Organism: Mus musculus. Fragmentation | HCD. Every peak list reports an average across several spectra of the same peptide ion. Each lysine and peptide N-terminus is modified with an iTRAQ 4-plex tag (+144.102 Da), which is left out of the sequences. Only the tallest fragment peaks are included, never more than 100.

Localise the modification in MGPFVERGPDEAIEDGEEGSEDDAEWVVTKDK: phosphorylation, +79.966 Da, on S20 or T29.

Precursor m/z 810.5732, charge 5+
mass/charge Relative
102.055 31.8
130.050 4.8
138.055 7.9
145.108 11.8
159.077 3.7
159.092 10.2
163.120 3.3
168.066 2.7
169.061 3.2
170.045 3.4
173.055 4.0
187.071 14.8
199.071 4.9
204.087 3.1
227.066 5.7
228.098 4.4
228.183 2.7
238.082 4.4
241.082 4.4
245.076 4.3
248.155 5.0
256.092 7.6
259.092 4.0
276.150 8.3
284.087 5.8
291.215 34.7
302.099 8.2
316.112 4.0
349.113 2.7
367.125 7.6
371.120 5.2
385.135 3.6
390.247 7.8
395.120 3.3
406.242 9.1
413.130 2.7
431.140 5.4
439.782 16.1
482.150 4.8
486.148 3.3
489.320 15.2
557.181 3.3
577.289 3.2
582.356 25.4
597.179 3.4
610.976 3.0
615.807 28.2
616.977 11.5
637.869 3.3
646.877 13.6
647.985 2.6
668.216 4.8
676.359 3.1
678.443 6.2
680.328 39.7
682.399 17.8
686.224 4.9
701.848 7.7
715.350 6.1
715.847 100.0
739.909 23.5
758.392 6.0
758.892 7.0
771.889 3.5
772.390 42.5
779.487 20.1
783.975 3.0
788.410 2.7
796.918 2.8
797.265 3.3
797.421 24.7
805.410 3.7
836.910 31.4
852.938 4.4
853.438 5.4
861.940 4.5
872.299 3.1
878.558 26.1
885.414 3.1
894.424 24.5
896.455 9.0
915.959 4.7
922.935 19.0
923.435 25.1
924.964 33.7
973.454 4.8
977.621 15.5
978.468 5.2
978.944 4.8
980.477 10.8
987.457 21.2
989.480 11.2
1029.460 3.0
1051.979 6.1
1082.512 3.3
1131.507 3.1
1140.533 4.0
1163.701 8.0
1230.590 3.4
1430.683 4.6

When tested against y7++ at 582.356, y11++ at 797.421 and y5+ at 878.558, the placement at S20 holds and the placement at T29 does not. Localized to S20: MGPFVERGPDEAIEDGEEGS[Phospho]EDDAEWVVTKDK.

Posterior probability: 0.99
Peak annotations: 715.85 = b12++ | 772.39 = b13++ | 680.33 = b11++ | 291.22 = y1+ | 924.96 = y14-H3PO4++ | 102.06 = imm E | 836.91 = b14++ | 615.81 = b10++ | 878.56 = y5+ | 582.36 = y7++ | 923.44 = b16++ isotope | 797.42 = y11++ | 894.42 = b15++ | 739.91 = y10++ | 987.46 = b17++ | 779.49 = y4+ | 922.94 = b16++ | 682.40 = y9++ | 439.78 = y5++ | 977.62 = y6+ | 489.32 = y6++ | 187.07 = internal-GE | 646.88 = y8++ | 145.11 = whole tag | 989.48 = y15-H3PO4++ | 159.09 = imm W | 406.24 = y2+ | 896.46 = y13-H3PO4++ | 276.15 = b1+ | 302.10 = internal-EDG | 1163.70 = y7+ | 390.25 = y4++ | 678.44 = y3+ | 1051.98 = b18++ | 284.09 = internal-EDG-H2O | 227.07 = internal-DE-H2O | 431.14 = internal-EDGE | 853.44 = y12-NH3++ | 248.16 = a1+ | 978.94 = b17-NH3++ | 1430.68 = b12+ | 861.94 = y12++ | 241.08 = internal-EE-H2O | 852.94 = y12-H2O++ | 245.08 = internal-DE | 173.06 = internal-DG | 316.11 = internal-DEA | 259.09 = internal-EE | 805.41 = b6+ | 159.08 = internal-GE-CO | 637.87 = y8-H2O++ | 1082.51 = y17-H3PO4++ | 169.06 = internal-GE-H2O | 577.29 = b4+ | 885.41 = b15-H2O++ | 676.36 = b5+ | 1131.51 = y17++ | 1029.46 = y15-H2O++ | 788.41 = y11-H2O++